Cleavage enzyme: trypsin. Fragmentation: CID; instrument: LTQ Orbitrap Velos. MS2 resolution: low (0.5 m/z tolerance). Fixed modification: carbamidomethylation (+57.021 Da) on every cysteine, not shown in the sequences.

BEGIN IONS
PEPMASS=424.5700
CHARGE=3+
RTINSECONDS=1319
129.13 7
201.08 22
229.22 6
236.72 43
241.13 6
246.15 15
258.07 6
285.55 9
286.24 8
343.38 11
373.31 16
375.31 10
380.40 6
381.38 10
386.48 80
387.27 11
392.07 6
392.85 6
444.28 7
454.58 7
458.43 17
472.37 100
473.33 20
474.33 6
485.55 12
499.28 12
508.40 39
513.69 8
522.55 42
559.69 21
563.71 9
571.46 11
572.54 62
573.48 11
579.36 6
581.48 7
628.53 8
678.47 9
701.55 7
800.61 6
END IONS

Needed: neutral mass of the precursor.
Computed: 1270.688 Da. Method: (m/z − 1.00728) × 3.

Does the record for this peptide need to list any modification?
No reportable modification.

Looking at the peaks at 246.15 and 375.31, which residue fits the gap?
Spacing 129.16 -> glutamate (E), residue mass 129.04.

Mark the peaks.
- 246.15: y2
- 375.31: y3
- 472.37: y4
- 236.72: y4++
- 571.46: y5
- 286.24: y5++
- 458.43: y8++
- 522.55: y9++
- 386.48: y10+++
- 444.28: b4
- 572.54: b5
- 701.55: b6
- 800.61: b7
- 473.33: y4 M+1
- 573.48: b5 M+1

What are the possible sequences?
DLKSKEVPEAR
Assignment confidence: secure, 99%
Lower-ranked matches: none in contention

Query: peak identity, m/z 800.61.
What appears at m/z 800.61 is b7, namely the first 7 residues (DLKSKEV), charge 1+.

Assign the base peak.
That's y4 at m/z 472.37, in other words the last 4 residues (PEAR), charge 1+.